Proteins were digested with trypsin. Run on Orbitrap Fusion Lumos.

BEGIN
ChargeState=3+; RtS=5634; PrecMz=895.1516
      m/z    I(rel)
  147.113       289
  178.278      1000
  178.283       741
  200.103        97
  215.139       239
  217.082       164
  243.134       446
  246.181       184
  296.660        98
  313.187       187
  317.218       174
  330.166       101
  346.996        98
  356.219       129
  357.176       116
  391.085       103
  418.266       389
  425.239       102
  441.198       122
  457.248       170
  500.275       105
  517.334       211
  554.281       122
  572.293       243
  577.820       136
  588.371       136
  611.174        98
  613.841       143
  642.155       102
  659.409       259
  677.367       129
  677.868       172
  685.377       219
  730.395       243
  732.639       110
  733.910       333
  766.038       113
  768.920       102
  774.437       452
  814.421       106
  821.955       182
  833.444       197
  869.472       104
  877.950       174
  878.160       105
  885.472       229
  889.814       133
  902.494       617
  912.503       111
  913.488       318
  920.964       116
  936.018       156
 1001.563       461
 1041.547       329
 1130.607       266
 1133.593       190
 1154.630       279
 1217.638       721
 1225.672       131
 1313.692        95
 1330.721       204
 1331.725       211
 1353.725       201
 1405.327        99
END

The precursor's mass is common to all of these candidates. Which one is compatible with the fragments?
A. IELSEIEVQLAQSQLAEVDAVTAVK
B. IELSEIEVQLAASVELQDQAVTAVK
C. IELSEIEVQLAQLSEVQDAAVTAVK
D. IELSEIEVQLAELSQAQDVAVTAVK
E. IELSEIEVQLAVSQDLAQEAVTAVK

C, which is IELSEIEVQLAQLSEVQDAAVTAVK.

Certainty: very strong
Assignments: y1 (147.113), y2 (246.181), y3 (317.218), y4 (418.266), y5 (517.334), y6 (588.371), y7 (659.409), y8 (774.437), y9 (902.494), y10 (1001.563), y11 (1130.607), y12 (1217.638), y13 (1330.721), y16^2 (821.955), b2 (243.134), b3 (356.219), b5 (572.293), b6 (685.377), b7 (814.421), b8 (913.488), b9 (1041.547), b10 (1154.630), b11 (1225.672), b12 (1353.725), y9-NH3 (885.472), y13-NH3 (1313.692), b4-H2O (425.239), b5-H2O (554.281), a2 (215.139), int. AQ (200.103), int. SE (217.082), int. QLA (313.187), int. ELS (330.166), int. EVQ (357.176), y13 M+1 (1331.725)